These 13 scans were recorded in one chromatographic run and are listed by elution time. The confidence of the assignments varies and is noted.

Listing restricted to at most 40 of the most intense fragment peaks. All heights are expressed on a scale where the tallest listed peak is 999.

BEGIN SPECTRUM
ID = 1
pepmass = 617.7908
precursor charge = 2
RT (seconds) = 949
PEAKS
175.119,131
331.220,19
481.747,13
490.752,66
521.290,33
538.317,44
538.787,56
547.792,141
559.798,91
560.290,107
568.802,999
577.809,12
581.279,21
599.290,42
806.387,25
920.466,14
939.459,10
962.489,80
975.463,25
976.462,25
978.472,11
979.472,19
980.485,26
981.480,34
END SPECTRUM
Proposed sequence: (tmtpro)-SESS(ph)ERR - about even; or (tmtpro)-SES(ph)SERR - about even
Too few site-determining ions to place the modification firmly.
Peak identities for the first candidate: 568.802: precursor-H3PO4++, 175.119: y1, 962.489: b6-H3PO4, 521.290: b2, 806.387: b5-H3PO4, 331.220: y2, 481.747: b6-H3PO4++

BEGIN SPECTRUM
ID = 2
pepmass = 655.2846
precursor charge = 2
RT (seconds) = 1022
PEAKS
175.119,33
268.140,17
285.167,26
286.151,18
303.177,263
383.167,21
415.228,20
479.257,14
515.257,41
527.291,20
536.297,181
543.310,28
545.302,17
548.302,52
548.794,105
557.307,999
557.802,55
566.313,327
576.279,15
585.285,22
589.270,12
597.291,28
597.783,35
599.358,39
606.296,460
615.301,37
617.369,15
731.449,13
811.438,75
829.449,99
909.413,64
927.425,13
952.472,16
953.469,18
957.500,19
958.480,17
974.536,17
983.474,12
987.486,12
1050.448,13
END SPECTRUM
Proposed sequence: (tmtpro)-S(ph)RS(ph)PDQR - almost certain
Stretches of unproven order: S1-S3, P4-D5
Peak identities: 606.296: precursor-H3PO4++, 303.177: y2, 909.413: b5-H3PO4, 515.257: y4, 175.119: y1, 285.167: y2-H2O, 286.151: y2-NH3

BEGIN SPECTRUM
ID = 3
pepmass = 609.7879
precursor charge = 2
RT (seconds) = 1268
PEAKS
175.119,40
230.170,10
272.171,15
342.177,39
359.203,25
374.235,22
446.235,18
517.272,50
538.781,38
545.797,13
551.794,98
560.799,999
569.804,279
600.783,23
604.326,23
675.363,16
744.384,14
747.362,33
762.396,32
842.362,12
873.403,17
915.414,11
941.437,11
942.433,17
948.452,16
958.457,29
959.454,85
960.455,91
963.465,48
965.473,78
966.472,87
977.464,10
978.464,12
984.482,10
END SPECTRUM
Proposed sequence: (tmtpro)-S(ph)TEASPSR - almost certain
Stretches of unproven order: T2-E3, P6-S7
Peak identities: 560.799: precursor-H3PO4++, 517.272: y5, 175.119: y1, 342.177: y3-NH3, 747.362: y7, 762.396: b5-H3PO4, 359.203: y3, 600.783: precursor-H2O++, 604.326: b3-H3PO4, 446.235: y4, 675.363: b4-H3PO4, 842.362: b5-H2O

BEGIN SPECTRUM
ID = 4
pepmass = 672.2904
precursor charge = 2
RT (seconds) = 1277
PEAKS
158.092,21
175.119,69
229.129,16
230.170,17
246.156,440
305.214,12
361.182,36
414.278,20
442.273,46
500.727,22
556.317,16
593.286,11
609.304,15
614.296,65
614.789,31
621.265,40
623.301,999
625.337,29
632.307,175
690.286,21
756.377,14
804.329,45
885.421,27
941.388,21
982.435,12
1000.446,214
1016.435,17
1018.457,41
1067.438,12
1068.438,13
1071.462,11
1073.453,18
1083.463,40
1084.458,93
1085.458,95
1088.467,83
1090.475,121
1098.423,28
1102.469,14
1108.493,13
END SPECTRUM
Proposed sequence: (tmtpro)-HNS(ph)MEDAR - almost certain
Stretches of unproven order: M4-E5
Peak identities: 623.301: precursor-H3PO4++, 246.156: y2, 1000.446: b6-H3PO4, 175.119: y1, 442.273: b1, 804.329: y7-H3PO4, 621.265: y5, 361.182: y3, 625.337: b3-H3PO4, 1098.423: b6, 885.421: b5-H3PO4, 500.727: b6-H3PO4++, 158.092: y1-NH3, 690.286: y6-H3PO4, 414.278: a1, 556.317: b2, 229.129: y2-NH3, 756.377: b4-H3PO4, 305.214: whole tag

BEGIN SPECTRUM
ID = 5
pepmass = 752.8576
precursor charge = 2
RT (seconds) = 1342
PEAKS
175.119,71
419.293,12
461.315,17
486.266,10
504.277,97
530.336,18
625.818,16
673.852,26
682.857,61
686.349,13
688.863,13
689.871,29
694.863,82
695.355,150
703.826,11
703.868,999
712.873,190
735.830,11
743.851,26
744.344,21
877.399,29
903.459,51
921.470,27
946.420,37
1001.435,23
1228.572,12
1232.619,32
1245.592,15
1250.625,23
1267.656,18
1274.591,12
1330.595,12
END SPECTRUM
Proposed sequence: (tmtpro)-RS(ph)GNSDSIER - highly likely
Stretches of unproven order: G3-D6, S7-E9
Peak identities: 703.868: precursor-H3PO4++, 504.277: y4, 175.119: y1, 903.459: b6-H3PO4, 946.420: y9-H3PO4, 1232.619: b9-H3PO4, 877.399: y8, 743.851: precursor-H2O++, 1001.435: b6, 744.344: precursor-NH3++, 530.336: b2-H3PO4, 461.315: b1, 1330.595: b9, 486.266: y4-H2O

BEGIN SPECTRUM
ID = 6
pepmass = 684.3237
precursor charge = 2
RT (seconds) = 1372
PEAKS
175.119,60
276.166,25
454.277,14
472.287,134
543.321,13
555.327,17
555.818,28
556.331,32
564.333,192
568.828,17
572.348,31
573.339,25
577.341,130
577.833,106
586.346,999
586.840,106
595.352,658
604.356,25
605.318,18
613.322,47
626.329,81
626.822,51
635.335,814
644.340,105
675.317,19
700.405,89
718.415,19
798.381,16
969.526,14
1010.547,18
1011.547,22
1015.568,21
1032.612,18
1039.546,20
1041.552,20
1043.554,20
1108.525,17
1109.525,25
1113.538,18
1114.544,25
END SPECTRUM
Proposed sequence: (tmtpro)-S(ph)RTS(ph)PVTR - more likely than not; or (tmtpro)-SRT(ph)S(ph)PVTR - less likely
Too few site-determining ions to place the modification firmly.
Peak identities for the first candidate: 635.335: precursor-H3PO4++, 472.287: y4, 175.119: y1, 276.166: y2, 675.317: precursor-H2O++, 798.381: b4-H3PO4, 454.277: y4-H2O

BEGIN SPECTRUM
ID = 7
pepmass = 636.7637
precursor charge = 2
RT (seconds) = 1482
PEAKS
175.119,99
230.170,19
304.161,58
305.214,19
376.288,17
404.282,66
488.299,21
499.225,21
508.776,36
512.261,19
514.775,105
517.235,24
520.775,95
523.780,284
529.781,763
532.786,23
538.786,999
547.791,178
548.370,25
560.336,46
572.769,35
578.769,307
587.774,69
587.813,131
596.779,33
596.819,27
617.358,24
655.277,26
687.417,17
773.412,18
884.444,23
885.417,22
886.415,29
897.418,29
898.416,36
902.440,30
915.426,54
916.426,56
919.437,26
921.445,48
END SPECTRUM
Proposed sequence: (tmtpro)-VSS(ph)GSS(ph)ER - less likely; or (tmtpro)-VSS(ph)GS(ph)SER - less likely; or (tmtpro)-VS(ph)SGSS(ph)ER - less likely; or (tmtpro)-VS(ph)SGS(ph)SER - less likely
Too few site-determining ions to place the modification firmly.
Peak identities for the first candidate: 175.119: y1, 587.774: precursor-H3PO4++, 404.282: b1, 304.161: y2, 560.336: b3-H3PO4, 517.235: y5-H3PO4, 617.358: b4-H3PO4, 305.214: whole tag, 376.288: a1

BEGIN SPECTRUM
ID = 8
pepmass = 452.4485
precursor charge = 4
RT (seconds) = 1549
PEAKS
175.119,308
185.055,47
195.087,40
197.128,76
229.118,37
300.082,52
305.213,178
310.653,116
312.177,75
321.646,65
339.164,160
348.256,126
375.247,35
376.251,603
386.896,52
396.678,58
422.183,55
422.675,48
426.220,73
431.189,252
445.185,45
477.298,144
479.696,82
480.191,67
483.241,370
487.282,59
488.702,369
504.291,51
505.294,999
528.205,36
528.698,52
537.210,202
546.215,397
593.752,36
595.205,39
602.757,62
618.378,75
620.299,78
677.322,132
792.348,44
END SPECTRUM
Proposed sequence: (tmtpro)-AELDDS(ph)DGHGNHR - almost certain
Stretches of unproven order: D4-S6
Peak identities: 505.294: b2, 376.251: b1, 546.215: y10-H3PO4++, 483.241: y4, 488.702: y9-H3PO4++, 175.119: y1, 431.189: y8-H3PO4++, 305.213: whole tag, 339.164: y6++, 477.298: a2, 677.322: y6, 348.256: a1, 310.653: y5++, 620.299: y5, 312.177: y2, 618.378: b3, 426.220: y3, 602.757: y11-H3PO4++, 487.282: b2-H2O, 396.678: y7++, 792.348: y7, 195.087: int(GH), 595.205: y10++, 229.118: int(LD)

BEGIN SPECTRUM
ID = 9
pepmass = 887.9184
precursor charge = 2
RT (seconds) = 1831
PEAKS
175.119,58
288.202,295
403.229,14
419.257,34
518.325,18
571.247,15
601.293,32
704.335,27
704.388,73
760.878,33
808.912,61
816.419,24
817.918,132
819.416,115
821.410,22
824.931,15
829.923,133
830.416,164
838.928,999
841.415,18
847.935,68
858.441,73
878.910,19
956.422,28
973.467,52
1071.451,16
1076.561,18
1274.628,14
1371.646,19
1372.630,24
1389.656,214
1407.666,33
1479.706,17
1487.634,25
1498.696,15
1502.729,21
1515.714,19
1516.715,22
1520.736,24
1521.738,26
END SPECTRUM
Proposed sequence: (tmtpro)-NVADDTRS(ph)EDLR - almost certain
Stretches of unproven order: A3-D4, T6-R7, S8-E9
Peak identities: 838.928: precursor-H3PO4++, 288.202: y2, 1389.656: b10-H3PO4, 819.416: b5, 704.388: b4, 858.441: y7-H3PO4, 175.119: y1, 973.467: y8-H3PO4, 419.257: b1, 601.293: y5-H3PO4, 956.422: y7, 1487.634: b10, 1502.729: b11-H3PO4, 878.910: precursor-H2O++, 518.325: b2, 1076.561: b7, 1071.451: y8, 403.229: y3, 1274.628: b9-H3PO4

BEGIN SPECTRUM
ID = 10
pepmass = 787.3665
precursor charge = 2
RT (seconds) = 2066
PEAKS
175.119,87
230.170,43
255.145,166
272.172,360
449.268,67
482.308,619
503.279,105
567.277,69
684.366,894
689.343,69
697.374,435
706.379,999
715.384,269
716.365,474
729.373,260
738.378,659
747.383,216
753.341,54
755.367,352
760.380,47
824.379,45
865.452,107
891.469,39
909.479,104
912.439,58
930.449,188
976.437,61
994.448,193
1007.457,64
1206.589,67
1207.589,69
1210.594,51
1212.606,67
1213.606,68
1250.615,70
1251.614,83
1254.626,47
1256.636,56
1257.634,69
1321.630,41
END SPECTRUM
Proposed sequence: (tmtpro)-M(ox)DGEATS(ph)PLPR - highly likely; or (tmtpro)-M(ox)DGEAT(ph)SPLPR - less likely
Too few site-determining ions to place the modification firmly.
Stretches of unproven order: M1-D2, G3-E4, T6-S7, P8-L9
Peak identities for the first candidate: 738.378: precursor-H3PO4++, 482.308: y4, 272.172: y2, 755.367: precursor-CH4SO++, 994.448: b7-H3PO4, 255.145: y2-NH3, 503.279: b2-CH4SO, 909.479: y9-H3PO4, 175.119: y1, 567.277: b2, 689.343: b4-CH4SO, 1007.457: y9, 753.341: b4, 760.380: b5-CH4SO, 824.379: b5

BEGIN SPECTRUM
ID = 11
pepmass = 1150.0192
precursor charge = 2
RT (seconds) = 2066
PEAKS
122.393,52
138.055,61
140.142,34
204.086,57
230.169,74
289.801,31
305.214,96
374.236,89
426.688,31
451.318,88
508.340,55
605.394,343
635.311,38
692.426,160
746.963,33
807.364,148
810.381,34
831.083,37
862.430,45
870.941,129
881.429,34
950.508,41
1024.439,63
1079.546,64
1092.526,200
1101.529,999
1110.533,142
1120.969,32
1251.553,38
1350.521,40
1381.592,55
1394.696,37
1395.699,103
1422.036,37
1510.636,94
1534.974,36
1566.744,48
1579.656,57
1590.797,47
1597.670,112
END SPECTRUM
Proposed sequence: (tmtpro)-S(ph)TC(cam)GDSEVEEESPGK(tmtpro) - highly likely
Stretches of unproven order: S1-C3, G4-D5, S6-V8
Peak identities: 605.394: y3, 692.426: y4, 807.364: b5-H3PO4, 305.214: whole tag, 451.318: y1, 1079.546: y7, 508.340: y2, 1566.744: y12, 950.508: y6, 1251.553: b9-H3PO4, 635.311: b3-H3PO4, 1394.696: y10

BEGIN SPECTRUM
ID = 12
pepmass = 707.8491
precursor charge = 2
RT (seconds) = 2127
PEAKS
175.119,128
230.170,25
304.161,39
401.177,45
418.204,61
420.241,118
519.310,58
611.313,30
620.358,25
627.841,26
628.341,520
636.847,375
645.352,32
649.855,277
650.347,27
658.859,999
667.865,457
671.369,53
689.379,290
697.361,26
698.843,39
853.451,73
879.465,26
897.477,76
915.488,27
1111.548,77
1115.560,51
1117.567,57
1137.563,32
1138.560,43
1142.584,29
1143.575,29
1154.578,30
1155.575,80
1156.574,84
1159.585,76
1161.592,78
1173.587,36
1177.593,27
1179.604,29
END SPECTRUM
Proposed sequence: (tmtpro)-DVTS(ph)PINER - almost certain
Stretches of unproven order: P5-I6
Peak identities: 658.859: precursor-H3PO4++, 628.341: y5, 689.379: b4-H3PO4, 175.119: y1, 420.241: b1, 897.477: y8-H3PO4, 418.204: y3, 519.310: b2, 401.177: y3-NH3, 304.161: y2, 698.843: precursor-H2O++, 611.313: y5-NH3, 697.361: y6-H3PO4, 620.358: b3

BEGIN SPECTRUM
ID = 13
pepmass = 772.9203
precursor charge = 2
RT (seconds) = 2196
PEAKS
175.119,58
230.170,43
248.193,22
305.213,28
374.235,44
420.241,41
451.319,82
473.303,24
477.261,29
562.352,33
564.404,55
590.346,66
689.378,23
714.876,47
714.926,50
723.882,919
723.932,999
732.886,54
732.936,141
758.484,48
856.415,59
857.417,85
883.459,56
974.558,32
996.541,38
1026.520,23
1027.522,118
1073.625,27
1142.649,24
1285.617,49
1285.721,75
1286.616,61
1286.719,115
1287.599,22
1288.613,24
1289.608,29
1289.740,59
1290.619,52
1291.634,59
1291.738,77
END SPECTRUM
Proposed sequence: (tmtpro)-S(ph)VSEGHLK(tmtpro) - almost certain
Stretches of unproven order: S3-E4, G5-H6
Peak identities: 723.932: precursor-H3PO4++, 451.319: y1, 883.459: b6-H3PO4, 564.404: y2, 758.484: y4, 996.541: b7-H3PO4, 974.558: y6, 305.213: whole tag, 1073.625: y7, 473.303: b2-H3PO4, 689.378: b4-H3PO4

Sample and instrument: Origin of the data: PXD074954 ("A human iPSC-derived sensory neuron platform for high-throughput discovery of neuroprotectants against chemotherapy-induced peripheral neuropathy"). The biological material was derived from Homo sapiens. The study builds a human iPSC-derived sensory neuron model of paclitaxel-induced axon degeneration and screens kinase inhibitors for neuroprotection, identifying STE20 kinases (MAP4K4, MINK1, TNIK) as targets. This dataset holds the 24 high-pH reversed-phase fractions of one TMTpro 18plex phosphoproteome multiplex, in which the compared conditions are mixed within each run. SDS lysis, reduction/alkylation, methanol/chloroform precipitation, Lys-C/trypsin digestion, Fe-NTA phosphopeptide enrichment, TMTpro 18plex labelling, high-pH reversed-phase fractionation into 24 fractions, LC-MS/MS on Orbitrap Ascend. Recorded for this sample: run type: fraction series; extract: Fe-NTA phosphopeptide enrichment; fraction: 17. Proteolysis: trypsin. Fragmentation by HCD; spectra measured on Orbitrap Ascend.